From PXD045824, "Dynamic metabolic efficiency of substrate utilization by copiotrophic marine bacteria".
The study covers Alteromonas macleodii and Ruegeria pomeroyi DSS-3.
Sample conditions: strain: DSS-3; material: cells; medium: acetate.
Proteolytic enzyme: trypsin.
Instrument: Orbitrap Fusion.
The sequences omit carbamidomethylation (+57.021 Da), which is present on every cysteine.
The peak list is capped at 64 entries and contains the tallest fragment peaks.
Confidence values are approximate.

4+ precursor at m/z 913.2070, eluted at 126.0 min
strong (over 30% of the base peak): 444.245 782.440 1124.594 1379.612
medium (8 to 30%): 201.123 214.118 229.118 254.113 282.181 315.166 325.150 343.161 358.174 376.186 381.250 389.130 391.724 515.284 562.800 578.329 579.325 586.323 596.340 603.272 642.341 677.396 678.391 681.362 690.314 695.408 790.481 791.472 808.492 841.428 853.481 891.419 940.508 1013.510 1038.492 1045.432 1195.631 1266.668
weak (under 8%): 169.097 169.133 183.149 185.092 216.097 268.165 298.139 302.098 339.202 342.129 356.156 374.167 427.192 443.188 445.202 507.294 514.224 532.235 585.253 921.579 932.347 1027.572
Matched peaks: y4 at 444.25, y5 +A at 515.28, y6 +A at 586.32, y8 +PV at 782.44, y8(2+) at 391.72, y9 +A at 853.48, y10 +S at 940.51, y12 +PS at 1124.59, y12(2+) at 562.80, y13 +A at 1195.63, y14 +A at 1266.67, y23(2+) at 1013.51, b2 +VN at 214.12, b3 +T at 315.17, b6 +PIA at 596.34, b7 +V at 695.41, b8 +L at 808.49, b9 +L at 921.58, b3-NH3 at 298.14, b5-H2O at 507.29, b6-H2O at 578.33, b7-H2O at 677.40, b8-H2O at 790.48, b8-NH3 at 791.47, AP internal at 169.10, PS internal at 185.09, NT internal at 216.10, APV internal at 268.17, PIA internal at 282.18, EDG internal at 302.10, APVA internal at 339.20, APSS internal at 343.16, PIAV internal at 381.25, DGES internal at 389.13
Best hit: VNTPIAVLLEDGESADDIASASSGAAAPSSAPVAAPAEK - 0.90
Modified residues: none
Elemental formula: C155H253N41O60
Mass error: -0.5 ppm
Share of listed intensity explained: 66%
Taxon: Ruegeria pomeroyi
Neutral mass: 3648.799 Da
Residues whose order the peaks leave open: V1-N2, P4-A6, E10-D16, D17-A25, P28-S29, P32-V33, P36-K39
Further peaks fit a co-eluting peptide: EVFAPEDFPEDFLDR (2+, m/z 913.42): b2 at 229.12, b3 at 376.19, y7 at 891.42, y8 at 1038.49, y11 at 1379.61